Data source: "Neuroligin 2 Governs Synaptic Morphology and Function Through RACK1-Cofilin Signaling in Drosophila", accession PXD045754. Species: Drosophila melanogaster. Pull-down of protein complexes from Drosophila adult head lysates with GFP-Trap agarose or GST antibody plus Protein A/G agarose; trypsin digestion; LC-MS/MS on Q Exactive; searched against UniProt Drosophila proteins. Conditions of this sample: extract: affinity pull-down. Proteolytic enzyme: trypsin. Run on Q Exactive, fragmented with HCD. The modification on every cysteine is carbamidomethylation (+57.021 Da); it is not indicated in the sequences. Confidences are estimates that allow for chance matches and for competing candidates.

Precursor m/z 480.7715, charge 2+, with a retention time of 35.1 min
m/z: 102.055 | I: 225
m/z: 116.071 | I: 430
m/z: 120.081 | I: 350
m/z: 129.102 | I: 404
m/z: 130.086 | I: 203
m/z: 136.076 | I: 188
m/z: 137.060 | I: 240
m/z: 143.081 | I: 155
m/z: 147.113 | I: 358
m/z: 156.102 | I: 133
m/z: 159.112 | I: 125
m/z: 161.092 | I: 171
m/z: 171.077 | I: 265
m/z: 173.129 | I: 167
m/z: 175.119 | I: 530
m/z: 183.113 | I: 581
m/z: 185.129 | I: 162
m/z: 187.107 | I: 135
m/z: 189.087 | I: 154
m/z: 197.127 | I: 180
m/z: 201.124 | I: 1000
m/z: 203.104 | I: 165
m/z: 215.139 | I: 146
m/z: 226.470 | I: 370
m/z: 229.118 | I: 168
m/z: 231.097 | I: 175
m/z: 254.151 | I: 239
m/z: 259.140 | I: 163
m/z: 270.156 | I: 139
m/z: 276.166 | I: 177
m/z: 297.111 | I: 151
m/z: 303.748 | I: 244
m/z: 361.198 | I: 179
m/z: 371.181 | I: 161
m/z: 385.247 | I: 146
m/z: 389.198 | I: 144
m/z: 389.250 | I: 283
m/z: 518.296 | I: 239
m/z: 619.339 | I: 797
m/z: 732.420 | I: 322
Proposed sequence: EVITEITR
Assignment confidence: 0.99
Mods: none; Backbone bonds with an ion: 6 of 7; Measured neutral mass: 959.528 Da; Stretches of unproven order: E1-V2
Fragment ions: 201.124: a2 | 619.339: y5 | 175.119: y1 | 732.420: y6 | 389.250: y3 | 518.296: y4 | 102.055: a1 | 276.166: y2 | 229.118: b2 | 259.140: y2-NH3